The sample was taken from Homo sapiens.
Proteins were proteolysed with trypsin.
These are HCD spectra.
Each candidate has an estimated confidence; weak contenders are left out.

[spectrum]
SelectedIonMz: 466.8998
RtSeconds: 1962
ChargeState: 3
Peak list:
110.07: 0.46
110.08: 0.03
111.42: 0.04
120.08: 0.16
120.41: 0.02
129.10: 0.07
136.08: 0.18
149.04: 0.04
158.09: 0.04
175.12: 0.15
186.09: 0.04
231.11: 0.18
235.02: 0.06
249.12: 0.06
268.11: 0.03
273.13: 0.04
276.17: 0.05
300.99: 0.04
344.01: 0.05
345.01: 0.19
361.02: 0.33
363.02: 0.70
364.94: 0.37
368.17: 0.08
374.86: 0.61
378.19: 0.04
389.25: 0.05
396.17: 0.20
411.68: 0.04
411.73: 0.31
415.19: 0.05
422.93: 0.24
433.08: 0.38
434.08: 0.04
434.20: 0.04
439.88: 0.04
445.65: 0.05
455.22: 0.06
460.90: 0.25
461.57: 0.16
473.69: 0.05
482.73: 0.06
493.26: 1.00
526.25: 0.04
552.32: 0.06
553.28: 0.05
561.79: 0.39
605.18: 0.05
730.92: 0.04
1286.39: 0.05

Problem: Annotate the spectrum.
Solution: 493.26 y7^2+, 374.86 y8^3+, 110.07 immonium H, 561.79 y8^2+, 411.73 y6^2+, 460.90 p-H2O^3+, 396.17 b3-H2O, 136.08 immonium Y, 120.08 immonium F, 175.12 y1, 552.32 y4, 249.12 a2, 276.17 y2, 389.25 y3, 553.28 y8-NH3^2+, 415.19 b6-H2O^2+, 158.09 y1-NH3

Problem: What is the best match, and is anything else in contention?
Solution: EFHYNRYLTR (confident, 99%)